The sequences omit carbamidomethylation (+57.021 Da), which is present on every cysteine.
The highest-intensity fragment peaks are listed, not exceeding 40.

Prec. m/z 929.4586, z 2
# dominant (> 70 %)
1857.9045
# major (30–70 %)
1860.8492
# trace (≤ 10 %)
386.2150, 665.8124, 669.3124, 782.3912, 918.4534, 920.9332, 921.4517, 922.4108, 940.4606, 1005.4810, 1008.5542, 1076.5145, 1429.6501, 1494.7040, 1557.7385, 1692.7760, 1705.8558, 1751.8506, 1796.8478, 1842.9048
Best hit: HQQQFLASPGSSTIDNK
Probability: 0.90
Alternative assignments: none
PTMs: none | Elemental formula: C79H124N24O28 | Calculated mass: 1856.9017 Da | Mass error: +0.5 ppm | Backbone bonds with an ion: 4 of 16 | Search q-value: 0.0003 | Source protein: Exportin-4 (Xpo4, Q9ESJ0)
What each peak is: 1857.9045 is precursor, 918.4534 is y9, 940.4606 is b8, 782.3912 is b6, 669.3124 is b5, 1005.4810 is y10, 920.9332 is precursor-NH3^2, 1076.5145 is y11

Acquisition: Organism(s): Mus musculus. Recorded for this sample: treatment: proximity-dependent biotinylation of Lima1 interactors; extract: anti-biotin antibody enrichment of biotinylated peptides. Digestion protease: trypsin. Acquired on timsTOF Pro. These are deconvoluted peaks, so an ion of higher charge, the precursor included, can appear at its 1+ m/z.